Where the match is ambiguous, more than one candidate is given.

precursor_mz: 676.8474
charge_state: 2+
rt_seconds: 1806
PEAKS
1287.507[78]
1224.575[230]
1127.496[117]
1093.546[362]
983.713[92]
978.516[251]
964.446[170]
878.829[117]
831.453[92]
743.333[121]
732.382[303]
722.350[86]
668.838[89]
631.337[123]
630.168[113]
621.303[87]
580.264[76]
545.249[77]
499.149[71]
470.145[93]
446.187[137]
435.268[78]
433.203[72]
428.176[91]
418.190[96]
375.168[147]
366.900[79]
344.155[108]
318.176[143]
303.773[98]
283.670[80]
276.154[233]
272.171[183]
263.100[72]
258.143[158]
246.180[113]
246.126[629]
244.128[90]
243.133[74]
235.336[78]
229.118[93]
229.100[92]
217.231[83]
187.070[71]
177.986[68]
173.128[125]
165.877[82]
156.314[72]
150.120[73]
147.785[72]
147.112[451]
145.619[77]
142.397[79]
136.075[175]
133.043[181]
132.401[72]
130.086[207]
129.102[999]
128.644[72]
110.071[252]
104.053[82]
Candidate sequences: {"KMDFVTNQIEK": 0.99}
Chemical formula: C59H97N15O19S
Theoretical neutral mass: 1351.6806 Da
Mass error: -0.3 ppm
Matched intensity: 46%
Bonds covered: 9 of 10
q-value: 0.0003
Precursor neutral mass: 1351.680 Da
Fragment matches:
* 129.102 = y1-H2O
* 147.112 = y1
* 1093.546 = y9
* 732.382 = y6
* 978.516 = y8
* 276.154 = y2
* 1224.575 = y10
* 130.086 = y1-NH3
* 964.446 = b8
* 258.143 = y2-H2O
* 375.168 = b3
* 631.337 = y5
* 344.155 = internal TNQ
* 831.453 = y7
* 621.303 = b5
* 722.350 = b6
* 104.053 = immonium M

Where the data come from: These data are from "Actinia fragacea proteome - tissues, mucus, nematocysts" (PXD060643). Sampled organism(s): Actinia fragacea. Digested with trypsin. Analysis was carried out on Q Exactive HF.